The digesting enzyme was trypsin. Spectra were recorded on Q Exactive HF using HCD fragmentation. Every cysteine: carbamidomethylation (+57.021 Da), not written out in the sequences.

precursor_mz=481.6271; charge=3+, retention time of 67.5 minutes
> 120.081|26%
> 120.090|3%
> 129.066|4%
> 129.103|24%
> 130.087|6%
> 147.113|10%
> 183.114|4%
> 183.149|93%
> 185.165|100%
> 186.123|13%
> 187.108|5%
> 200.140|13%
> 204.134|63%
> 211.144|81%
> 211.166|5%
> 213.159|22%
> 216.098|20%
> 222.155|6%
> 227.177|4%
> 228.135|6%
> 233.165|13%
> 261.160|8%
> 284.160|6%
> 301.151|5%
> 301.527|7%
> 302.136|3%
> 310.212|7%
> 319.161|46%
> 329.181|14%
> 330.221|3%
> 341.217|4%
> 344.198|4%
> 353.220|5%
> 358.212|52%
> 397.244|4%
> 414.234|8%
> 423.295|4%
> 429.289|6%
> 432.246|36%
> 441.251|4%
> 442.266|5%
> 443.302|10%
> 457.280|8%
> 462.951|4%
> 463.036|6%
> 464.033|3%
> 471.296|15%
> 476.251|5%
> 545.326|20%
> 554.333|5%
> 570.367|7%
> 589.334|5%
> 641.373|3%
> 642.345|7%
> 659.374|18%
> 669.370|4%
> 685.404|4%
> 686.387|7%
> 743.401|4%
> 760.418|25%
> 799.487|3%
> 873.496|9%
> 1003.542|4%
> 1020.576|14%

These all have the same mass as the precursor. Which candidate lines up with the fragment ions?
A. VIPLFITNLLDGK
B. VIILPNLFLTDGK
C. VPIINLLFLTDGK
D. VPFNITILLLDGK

A fits best. For the b and y ions, the match counts are 13 for A, 4 for B, 6 for C and 6 for D.

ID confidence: firm, 99%
Marked peaks: {"120.081": "F immonium", "129.103": "y_1-H2O", "130.087": "y_1-NH3", "147.113": "y_1", "183.149": "internal IP-CO", "185.165": "a_2", "186.123": "y_2-H2O", "187.108": "y_2-NH3", "200.140": "internal NL-CO", "204.134": "y_2", "211.144": "internal IP", "213.159": "b_2", "216.098": "internal TN", "227.177": "internal LL", "228.135": "internal NL", "233.165": "internal LF-CO", "261.160": "internal LF", "301.151": "y_3-H2O", "302.136": "y_3-NH3", "310.212": "b_3", "319.161": "y_3", "329.181": "internal ITN", "341.217": "internal NLL", "358.212": "internal PLF", "414.234": "y_4-H2O", "423.295": "b_4", "432.246": "y_4", "442.266": "internal ITNL", "471.296": "internal IPLF", "476.251": "internal FITN", "545.326": "y_5", "570.367": "b_5", "642.345": "y_6-NH3", "659.374": "y_6", "686.387": "internal PLFITN", "743.401": "y_7-NH3", "760.418": "y_7", "873.496": "y_8", "1003.542": "y_9-NH3", "1020.576": "y_9"}